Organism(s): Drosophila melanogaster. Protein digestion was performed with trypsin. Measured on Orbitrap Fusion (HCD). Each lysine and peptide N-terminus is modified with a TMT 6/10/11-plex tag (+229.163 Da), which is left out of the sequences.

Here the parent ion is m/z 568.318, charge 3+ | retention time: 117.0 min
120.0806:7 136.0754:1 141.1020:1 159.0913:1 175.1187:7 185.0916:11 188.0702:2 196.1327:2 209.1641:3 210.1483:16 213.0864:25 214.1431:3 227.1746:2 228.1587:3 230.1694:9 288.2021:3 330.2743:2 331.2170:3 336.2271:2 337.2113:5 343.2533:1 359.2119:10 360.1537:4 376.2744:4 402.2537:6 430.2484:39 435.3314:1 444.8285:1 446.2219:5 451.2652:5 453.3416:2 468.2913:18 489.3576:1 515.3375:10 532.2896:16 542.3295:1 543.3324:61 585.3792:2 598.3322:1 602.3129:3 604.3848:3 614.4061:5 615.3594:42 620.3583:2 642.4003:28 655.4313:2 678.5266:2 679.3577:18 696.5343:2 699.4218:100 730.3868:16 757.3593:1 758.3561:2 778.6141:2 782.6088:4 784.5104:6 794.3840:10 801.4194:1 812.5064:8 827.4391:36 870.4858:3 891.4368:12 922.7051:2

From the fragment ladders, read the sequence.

The precursor has m/z 568.318 and charge 3+, which gives a neutral mass of 1701.932 Da.

Stepping through the y ions from the C-terminus, beginning from water plus a proton (19.018):
y1 175.1187: +156.1009 = R
y2 288.2021: +113.0834 = L/I
y4 532.2896: +244.0875 = maybe D + E, or M(+15.99) + P; order not shown
y5 679.3577: +147.0681 = F
y6 794.3840: +115.0263 = D
y7 891.4368: +97.0528 = P
How far from the last y ion to MH+? 811.50 = a gap that this step does not resolve

b series | from N-terminus | start H+ (1.007):
b1 359.2119: +358.2046 = E with the terminal +229.16
b2 430.2484: +71.0365 = A
b3 543.3324: +113.0840 = L/I
b4 642.4003: +99.0679 = V
b5 699.4218: +57.0215 = G
b6 812.5064: +113.0846 = L/I

Result: EALVGLPDF{244.0875}LR, incomplete where a mass is shown. L = Leu or Ile.

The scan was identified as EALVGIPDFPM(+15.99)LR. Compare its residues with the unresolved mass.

Gap 244.0875 -> PM(+15.99) (244.088)
Whole peptide: calculated 1701.933 Da, measured 1701.932.

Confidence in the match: 99%
Matched peaks:
b5	699.4218
b3	543.3324
y5-CH4SO	615.3594
b2	430.2484
y7-CH4SO	827.4391
b4	642.4003
internal PD	213.0864
y5	679.3577
y4-CH4SO	468.2913
y6-CH4SO	730.3868
y4	532.2896
y7	891.4368
internal PD-CO	185.0916
a3	515.3375
b1	359.2119
y6	794.3840
whole tag	230.1694
b6	812.5064
Imm-F	120.0806
y1	175.1187
a6	784.5104
a2	402.2537
y7 2+	446.2219
a4	614.4061
internal PDF	360.1537
y2	288.2021
a1	331.2170